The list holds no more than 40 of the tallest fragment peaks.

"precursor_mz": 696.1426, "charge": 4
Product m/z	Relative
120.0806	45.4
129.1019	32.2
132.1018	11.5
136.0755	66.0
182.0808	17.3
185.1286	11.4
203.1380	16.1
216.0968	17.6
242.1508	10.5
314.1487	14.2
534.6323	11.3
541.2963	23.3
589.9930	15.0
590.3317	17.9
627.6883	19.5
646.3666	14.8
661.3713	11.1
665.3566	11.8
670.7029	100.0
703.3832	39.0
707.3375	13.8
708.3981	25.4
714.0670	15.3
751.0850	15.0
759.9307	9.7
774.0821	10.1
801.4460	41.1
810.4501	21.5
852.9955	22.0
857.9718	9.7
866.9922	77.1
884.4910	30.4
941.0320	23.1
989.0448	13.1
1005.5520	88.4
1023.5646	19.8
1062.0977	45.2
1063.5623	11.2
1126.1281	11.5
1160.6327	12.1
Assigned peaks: 132.10 (y1+), 185.13 (y2-H2O+), 203.14 (y2+), 216.10 (QS internal), 242.15 (LQ internal), 541.30 (b5-H2O+), 589.99 (b15+++), 590.33 (b15+++ M+1), 627.69 (b16+++), 670.70 (b17+++), 708.40 (b18+++), 751.09 (b19+++), 801.45 (b7+), 884.49 (b15++), 941.03 (b16++), 1005.55 (b17++), 1062.10 (b18++), 1126.13 (b19++), 1160.63 (b20-H2O++)
Proposed peptides:
#1 KSEITELRRNVQALEIELQSQLAL	fairly high, 90%
Modifications: none; Molecular formula: C120H209N35O40; Calculated mass: 2780.5396 Da; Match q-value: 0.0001; Protein match: Keratin, type I cytoskeletal 10 (KRT10, P13645); Location: 362-385; Organism: Homo sapiens; Order not fixed by the main ion series: K1-L7, R8-E15, S20-L22

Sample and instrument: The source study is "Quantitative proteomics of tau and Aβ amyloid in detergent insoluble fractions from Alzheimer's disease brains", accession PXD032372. The sample was prepared from Homo sapiens. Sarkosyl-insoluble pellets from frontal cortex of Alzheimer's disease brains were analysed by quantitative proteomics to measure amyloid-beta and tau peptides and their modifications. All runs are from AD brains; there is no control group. Recorded for this sample: material: frontal cortex; clinical group: Alzheimer's disease. Peptides were produced with Lys-N as the protease. Run on Orbitrap Eclipse, fragmented with HCD.